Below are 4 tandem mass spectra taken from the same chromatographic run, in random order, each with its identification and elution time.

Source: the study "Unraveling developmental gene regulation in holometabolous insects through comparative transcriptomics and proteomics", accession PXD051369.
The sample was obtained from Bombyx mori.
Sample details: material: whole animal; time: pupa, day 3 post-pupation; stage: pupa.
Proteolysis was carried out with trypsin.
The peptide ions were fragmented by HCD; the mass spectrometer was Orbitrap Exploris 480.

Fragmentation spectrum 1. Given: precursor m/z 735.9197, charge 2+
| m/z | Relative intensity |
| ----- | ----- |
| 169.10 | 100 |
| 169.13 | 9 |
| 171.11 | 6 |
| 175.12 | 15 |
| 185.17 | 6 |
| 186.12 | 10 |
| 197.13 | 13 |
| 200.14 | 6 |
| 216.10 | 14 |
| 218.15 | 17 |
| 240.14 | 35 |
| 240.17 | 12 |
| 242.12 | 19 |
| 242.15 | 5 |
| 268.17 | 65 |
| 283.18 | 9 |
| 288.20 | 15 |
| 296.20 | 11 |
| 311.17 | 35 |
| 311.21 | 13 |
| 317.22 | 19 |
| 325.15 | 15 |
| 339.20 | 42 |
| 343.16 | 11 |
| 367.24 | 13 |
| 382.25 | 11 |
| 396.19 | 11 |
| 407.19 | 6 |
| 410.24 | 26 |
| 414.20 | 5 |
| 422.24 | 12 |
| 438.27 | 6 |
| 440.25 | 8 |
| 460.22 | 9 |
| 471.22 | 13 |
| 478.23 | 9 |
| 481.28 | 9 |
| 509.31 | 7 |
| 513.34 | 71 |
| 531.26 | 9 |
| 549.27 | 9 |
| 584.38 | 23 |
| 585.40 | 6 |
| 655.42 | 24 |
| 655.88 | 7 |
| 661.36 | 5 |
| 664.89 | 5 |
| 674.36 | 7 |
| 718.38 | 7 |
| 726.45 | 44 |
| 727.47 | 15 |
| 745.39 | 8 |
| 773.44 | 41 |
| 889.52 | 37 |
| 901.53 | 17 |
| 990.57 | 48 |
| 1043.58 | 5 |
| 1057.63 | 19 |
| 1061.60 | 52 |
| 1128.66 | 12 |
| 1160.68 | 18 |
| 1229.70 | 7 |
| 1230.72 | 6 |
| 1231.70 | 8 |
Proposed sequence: AAPAVATYAAAPVVAK
Reliability: 99%
Fragment matches: 169.10 -> internal AP | 169.13 -> internal PV-CO | 171.11 -> internal AV | 197.13 -> internal PV | 200.14 -> y2-H2O | 218.15 -> y2 | 240.14 -> b3 | 242.15 -> internal AVA | 268.17 -> internal PAV | 283.18 -> a4 | 296.20 -> internal PVV | 311.17 -> b4 | 317.22 -> y3 | 339.20 -> internal APAV | 367.24 -> internal APVV | 407.19 -> internal ATYA | 410.24 -> b5 | 440.25 -> internal PAVAT | 481.28 -> b6 | 513.34 -> y5 | 584.38 -> y6 | 655.42 -> y7 | 655.88 -> y14-H2O++ | 664.89 -> y14++ | 726.45 -> y8 | 745.39 -> b8 | 889.52 -> y9 | 990.57 -> y10 | 1061.60 -> y11 | 1160.68 -> y12 | 1231.70 -> y13
RT: 71.5 min

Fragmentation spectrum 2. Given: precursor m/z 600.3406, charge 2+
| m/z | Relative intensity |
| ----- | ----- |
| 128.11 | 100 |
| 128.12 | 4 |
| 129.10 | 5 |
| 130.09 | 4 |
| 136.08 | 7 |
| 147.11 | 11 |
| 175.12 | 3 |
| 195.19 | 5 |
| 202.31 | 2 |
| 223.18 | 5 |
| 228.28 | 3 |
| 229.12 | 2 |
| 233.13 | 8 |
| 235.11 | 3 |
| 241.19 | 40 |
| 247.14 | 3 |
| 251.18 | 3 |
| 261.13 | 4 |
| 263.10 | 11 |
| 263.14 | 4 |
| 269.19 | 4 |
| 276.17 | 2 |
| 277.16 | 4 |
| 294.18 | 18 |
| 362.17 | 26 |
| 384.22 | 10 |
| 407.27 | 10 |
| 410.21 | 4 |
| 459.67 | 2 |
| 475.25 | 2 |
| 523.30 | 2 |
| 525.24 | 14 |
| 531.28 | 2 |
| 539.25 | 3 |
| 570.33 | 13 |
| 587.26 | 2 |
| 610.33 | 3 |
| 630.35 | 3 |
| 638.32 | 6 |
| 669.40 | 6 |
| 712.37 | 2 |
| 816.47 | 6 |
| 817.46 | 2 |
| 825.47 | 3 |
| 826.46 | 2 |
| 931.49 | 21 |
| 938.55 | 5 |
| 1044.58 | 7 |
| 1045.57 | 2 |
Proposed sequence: (+42.01)-LIDFVYLFK
Reliability: 90%
Fragment matches: 128.11 -> a1 | 129.10 -> y1-H2O | 130.09 -> y1-NH3 | 136.08 -> imm Y | 147.11 -> y1 | 229.12 -> internal ID | 235.11 -> internal DF-CO | 241.19 -> a2 | 247.14 -> internal FV | 251.18 -> b2-H2O | 263.10 -> internal DF | 263.14 -> internal VY | 269.19 -> b2 | 276.17 -> y2-H2O | 277.16 -> y2-NH3 | 294.18 -> y2 | 362.17 -> internal DFV | 384.22 -> b3 | 407.27 -> y3 | 410.21 -> internal FVY | 475.25 -> internal IDFV | 523.30 -> internal FVYL | 525.24 -> internal DFVY | 531.28 -> b4 | 570.33 -> y4 | 630.35 -> b5 | 669.40 -> y5 | 816.47 -> y6 | 931.49 -> y7 | 1044.58 -> y8
RT: 115.0 min

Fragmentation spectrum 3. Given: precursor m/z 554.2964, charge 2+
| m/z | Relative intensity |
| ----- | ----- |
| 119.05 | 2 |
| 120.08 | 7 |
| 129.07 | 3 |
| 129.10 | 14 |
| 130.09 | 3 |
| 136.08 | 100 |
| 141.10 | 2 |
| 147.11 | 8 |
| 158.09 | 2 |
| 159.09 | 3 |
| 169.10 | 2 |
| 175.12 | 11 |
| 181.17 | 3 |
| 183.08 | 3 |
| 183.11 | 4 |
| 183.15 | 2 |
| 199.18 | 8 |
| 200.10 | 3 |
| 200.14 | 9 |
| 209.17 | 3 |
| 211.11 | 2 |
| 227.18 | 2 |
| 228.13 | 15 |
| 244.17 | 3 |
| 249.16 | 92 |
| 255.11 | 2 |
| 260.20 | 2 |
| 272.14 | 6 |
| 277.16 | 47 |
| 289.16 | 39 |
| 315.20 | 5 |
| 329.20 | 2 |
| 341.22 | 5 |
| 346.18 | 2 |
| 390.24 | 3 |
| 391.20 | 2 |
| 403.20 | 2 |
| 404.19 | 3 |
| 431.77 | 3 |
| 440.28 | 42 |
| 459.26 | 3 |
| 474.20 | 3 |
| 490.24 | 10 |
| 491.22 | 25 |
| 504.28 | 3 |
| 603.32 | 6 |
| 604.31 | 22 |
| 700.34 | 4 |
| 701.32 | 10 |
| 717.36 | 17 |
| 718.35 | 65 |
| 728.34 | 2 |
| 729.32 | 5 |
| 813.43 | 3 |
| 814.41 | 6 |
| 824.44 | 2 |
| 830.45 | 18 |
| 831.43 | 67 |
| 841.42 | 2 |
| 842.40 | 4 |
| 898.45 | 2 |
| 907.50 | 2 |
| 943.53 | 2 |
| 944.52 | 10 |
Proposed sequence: YLINISN(+0.98)NR
Reliability: 99%
Fragment matches: 136.08 -> imm Y | 158.09 -> y1-NH3 | 175.12 -> y1 | 199.18 -> internal LI-CO | 200.14 -> internal IN-CO | 227.18 -> internal LI | 228.13 -> internal IN | 249.16 -> a2 | 272.14 -> y2-NH3 | 277.16 -> b2 | 289.16 -> y2 | 341.22 -> internal LIN | 390.24 -> b3 | 404.19 -> y3 | 474.20 -> y4-NH3 | 491.22 -> y4 | 504.28 -> b4 | 604.31 -> y5 | 700.34 -> y6-H2O | 701.32 -> y6-NH3 | 718.35 -> y6 | 813.43 -> y7-H2O | 814.41 -> y7-NH3 | 831.43 -> y7 | 944.52 -> y8
RT: 70.4 min

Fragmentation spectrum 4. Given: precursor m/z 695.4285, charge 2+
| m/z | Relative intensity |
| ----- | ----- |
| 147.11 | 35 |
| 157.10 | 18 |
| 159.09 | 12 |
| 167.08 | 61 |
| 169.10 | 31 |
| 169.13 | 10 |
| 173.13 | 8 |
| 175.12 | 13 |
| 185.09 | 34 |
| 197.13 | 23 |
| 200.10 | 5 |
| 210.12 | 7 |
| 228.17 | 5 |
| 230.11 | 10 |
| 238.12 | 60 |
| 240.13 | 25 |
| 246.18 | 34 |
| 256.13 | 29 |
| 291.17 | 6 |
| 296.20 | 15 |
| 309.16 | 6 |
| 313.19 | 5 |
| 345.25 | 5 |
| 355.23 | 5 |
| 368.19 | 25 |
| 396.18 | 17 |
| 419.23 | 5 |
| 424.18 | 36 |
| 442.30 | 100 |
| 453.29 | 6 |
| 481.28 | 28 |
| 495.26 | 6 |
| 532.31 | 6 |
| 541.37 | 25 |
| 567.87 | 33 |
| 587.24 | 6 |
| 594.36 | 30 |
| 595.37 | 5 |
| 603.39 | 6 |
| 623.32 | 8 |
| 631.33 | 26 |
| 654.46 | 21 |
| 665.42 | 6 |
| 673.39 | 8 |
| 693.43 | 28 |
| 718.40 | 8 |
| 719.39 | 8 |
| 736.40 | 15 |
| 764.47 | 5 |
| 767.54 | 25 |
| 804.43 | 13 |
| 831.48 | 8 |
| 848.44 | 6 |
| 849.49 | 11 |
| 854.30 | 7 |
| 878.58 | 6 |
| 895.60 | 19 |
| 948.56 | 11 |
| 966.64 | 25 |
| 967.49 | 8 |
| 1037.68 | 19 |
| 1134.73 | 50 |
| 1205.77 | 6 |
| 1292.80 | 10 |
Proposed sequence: PSAPAAQLIVPVVK
Reliability: 99%
Fragment matches: 147.11 -> y1 | 157.10 -> a2 | 167.08 -> b2-H2O | 169.10 -> internal AP | 169.13 -> internal VP-CO | 185.09 -> b2 | 197.13 -> internal VP | 200.10 -> internal AQ | 228.17 -> y2-H2O | 238.12 -> b3-H2O | 240.13 -> internal APA | 246.18 -> y2 | 256.13 -> b3 | 296.20 -> internal VPV | 313.19 -> internal AQL | 345.25 -> y3 | 355.23 -> internal QLI | 368.19 -> internal PAAQ | 442.30 -> y4 | 481.28 -> internal PAAQL | 495.26 -> b6 | 541.37 -> y5 | 567.87 -> y11++ | 594.36 -> internal PAAQLI | 603.39 -> y12++ | 654.46 -> y6 | 736.40 -> b8 | 767.54 -> y7 | 831.48 -> b9-H2O | 849.49 -> b9 | 878.58 -> y8-NH3 | 895.60 -> y8 | 948.56 -> b10 | 966.64 -> y9 | 1037.68 -> y10 | 1134.73 -> y11 | 1205.77 -> y12 | 1292.80 -> y13
RT: 93.0 min